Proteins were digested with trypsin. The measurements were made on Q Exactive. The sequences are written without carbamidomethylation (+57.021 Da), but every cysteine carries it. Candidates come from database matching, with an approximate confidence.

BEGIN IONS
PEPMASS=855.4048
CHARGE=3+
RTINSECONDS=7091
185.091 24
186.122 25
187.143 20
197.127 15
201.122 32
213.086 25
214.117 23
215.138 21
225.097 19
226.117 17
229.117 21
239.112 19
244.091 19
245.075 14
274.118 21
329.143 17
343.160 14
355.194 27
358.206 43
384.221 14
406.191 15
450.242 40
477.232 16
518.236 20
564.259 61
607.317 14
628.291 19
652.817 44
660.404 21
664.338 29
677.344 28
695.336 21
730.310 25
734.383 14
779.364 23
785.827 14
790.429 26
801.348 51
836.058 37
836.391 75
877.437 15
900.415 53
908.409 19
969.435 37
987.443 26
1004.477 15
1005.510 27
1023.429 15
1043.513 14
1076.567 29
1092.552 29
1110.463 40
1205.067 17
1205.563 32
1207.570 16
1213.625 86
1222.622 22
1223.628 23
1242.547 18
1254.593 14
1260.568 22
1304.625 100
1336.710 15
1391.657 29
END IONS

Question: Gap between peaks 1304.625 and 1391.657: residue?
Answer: The peaks are 87.032 apart, matching serine (S) with residue mass 87.032.

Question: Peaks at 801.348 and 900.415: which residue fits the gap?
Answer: For a gap of 99.067, the match is valine (V), with residue mass 99.068.

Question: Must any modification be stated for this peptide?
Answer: Yes, deamidation on N3.

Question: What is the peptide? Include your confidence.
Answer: SHN[Deamidated]GGIYAVSWSPDSSQLISASGDK 90%

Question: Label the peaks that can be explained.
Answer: 225.097 -> b2+, 274.118 -> y6-NH3++, 343.160 -> internal N[Deamidated]GGI, 406.191 -> y4+, 477.232 -> y5+, 564.259 -> y6+, 628.291 -> internal PDSSQL, 652.817 -> y13++, 677.344 -> y7+, 730.310 -> b7+, 790.429 -> y8+, 801.348 -> b8+, 900.415 -> b9+, 969.435 -> b10-H2O+, 987.443 -> b10+, 1005.510 -> y10+, 1092.552 -> y11+, 1207.570 -> y12+, 1242.547 -> b12-H2O+, 1260.568 -> b12+, 1304.625 -> y13+, 1391.657 -> y14+